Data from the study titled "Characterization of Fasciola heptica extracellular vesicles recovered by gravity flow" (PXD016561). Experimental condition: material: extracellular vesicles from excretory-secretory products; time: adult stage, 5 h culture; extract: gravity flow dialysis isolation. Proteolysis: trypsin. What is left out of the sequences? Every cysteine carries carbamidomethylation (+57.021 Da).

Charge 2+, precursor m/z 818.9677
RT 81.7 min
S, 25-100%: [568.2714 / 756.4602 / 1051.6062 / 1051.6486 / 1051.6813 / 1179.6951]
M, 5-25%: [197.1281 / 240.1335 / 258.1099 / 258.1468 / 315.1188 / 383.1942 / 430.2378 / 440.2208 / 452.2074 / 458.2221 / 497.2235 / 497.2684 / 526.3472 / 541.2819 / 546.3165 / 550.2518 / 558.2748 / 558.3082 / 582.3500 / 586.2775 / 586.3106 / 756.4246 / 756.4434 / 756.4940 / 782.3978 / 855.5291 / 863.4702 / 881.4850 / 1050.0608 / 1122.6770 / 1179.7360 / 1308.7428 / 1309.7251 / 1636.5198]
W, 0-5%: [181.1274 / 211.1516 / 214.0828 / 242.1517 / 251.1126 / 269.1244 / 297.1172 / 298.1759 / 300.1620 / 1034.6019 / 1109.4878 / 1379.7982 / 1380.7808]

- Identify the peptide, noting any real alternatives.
  #1 GTVAEGAPVVPISAQLK: confident, 99%

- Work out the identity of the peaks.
  197.1281 [int. PV], 240.1335 [b3-H2O], 258.1468 [b3], 298.1759 [int. PIS], 440.2208 [b5-H2O], 458.2221 [b5], 497.2235 [b6-H2O], 497.2684 [int. PISAQ], 546.3165 [y5], 568.2714 [b7-H2O], 586.2775 [b7], 756.4602 [y7], 782.3978 [b9], 855.5291 [y8], 863.4702 [b10-H2O], 881.4850 [b10], 1034.6019 [y10-NH3], 1051.6486 [y10], 1122.6770 [y11], 1179.6951 [y12], 1308.7428 [y13], 1379.7982 [y14]

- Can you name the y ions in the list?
  y5, y7, y8, y10, y11, y12, y13 and y14.